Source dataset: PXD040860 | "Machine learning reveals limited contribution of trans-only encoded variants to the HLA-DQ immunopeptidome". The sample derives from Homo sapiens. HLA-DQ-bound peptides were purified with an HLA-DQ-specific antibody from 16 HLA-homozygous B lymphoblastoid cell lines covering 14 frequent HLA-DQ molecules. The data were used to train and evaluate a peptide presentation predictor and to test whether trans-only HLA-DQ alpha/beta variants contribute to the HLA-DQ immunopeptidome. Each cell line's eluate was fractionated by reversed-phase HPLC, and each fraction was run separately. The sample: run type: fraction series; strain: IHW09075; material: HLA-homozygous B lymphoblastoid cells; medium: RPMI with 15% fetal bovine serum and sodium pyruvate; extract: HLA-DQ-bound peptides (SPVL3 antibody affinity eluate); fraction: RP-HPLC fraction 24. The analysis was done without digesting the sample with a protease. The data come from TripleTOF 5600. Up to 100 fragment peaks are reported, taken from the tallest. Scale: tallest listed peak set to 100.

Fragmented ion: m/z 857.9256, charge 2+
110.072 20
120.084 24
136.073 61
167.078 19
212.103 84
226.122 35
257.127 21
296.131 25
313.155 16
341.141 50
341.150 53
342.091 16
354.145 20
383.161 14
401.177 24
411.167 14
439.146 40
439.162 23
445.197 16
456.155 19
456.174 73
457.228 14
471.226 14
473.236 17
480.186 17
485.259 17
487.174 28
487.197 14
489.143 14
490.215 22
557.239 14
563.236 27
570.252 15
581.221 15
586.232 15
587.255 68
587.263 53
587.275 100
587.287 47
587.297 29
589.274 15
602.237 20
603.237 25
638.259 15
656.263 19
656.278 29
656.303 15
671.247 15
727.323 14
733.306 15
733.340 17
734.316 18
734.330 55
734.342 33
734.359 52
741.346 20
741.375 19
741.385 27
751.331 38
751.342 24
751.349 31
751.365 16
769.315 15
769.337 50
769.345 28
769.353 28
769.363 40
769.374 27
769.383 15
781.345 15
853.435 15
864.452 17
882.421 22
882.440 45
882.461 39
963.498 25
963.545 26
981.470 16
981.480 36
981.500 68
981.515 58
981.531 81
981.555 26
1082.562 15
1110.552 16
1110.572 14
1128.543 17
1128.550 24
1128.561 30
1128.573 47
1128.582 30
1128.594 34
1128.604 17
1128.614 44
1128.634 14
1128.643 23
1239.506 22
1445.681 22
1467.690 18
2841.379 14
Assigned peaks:
490.215 y4
587.263 y5
734.330 y6
354.145 b3
411.167 b4
656.263 b7
769.345 b8
882.440 b9
981.500 b10
1128.573 b11
570.252 y5-NH3
741.375 y14-NH3++
480.186 b5-H2O
581.221 b6-H2O
638.259 b7-H2O
751.342 b8-H2O
864.452 b9-H2O
963.498 b10-H2O
1110.552 b11-H2O
383.161 a4
741.346 a8
110.072 immonium H
Best match: TDHGSTGILVFPNEDL (secure, 99%)
Calculated monoisotopic mass: 1713.8210 Da
Explained intensity: 21%
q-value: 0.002
From protein: Legumain (LGMN, Q99538)
Position in protein: 146-161
Organism: Homo sapiens
Precursor neutral mass: 1713.837 Da
Order not fixed by the main ion series: T1-H3, S5-G7, N13-L16